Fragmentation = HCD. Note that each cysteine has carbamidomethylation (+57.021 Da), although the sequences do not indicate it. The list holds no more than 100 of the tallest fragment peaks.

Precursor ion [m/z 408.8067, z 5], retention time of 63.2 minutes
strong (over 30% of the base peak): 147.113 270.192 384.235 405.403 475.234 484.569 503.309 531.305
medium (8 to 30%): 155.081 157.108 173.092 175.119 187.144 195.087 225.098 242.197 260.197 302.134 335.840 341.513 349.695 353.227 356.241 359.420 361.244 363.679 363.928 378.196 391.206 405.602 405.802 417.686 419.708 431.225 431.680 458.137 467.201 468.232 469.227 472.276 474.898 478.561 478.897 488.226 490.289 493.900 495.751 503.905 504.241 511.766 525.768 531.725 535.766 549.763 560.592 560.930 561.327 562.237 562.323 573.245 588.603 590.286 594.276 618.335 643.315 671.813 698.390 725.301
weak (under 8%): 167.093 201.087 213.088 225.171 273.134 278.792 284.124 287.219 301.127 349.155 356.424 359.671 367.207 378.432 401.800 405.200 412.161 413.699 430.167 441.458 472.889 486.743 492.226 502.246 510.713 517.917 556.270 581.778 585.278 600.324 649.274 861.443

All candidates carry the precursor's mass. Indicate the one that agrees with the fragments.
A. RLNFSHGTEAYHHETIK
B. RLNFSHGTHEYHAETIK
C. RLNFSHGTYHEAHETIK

B = RLNFSHGTHEYHAETIK.

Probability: 99%
Annotation:
y1	147.113
y2	260.197
y3	361.244
y4	490.289
y5	561.327
y6	698.390
y6++	349.695
y7	861.443
y7++	431.225
y8++	495.751
y11++	643.315
y12+++	474.898
y13+++	503.905
b2	270.192
b3	384.235
b4	531.305
b5	618.335
b6++	378.196
b9++	525.768
b10++	590.286
b11++	671.813
b12+++	493.900
b14+++	560.592
b15+++	594.276
y4-H2O	472.276
y8-H2O++	486.743
b3-NH3	367.207
b5-H2O	600.324
b10-NH3++	581.778
a2	242.197
a3	356.241
a4	503.309
p-H2O^5	405.200
p-NH3^5	405.403
int(HG-CO)	167.093
int(AE-CO)	173.092
int(HG)	195.087
int(AE)	201.087
int(SH)	225.098
int(YH-CO)	273.134
int(AET-H2O)	284.124
int(YH)	301.127
int(AET)	302.134
p-NH3^5 13C	405.602
p-NH3^5 13C2	405.802
y12+++ 13C	475.234
y13+++ 13C	504.241
b14+++ 13C	560.930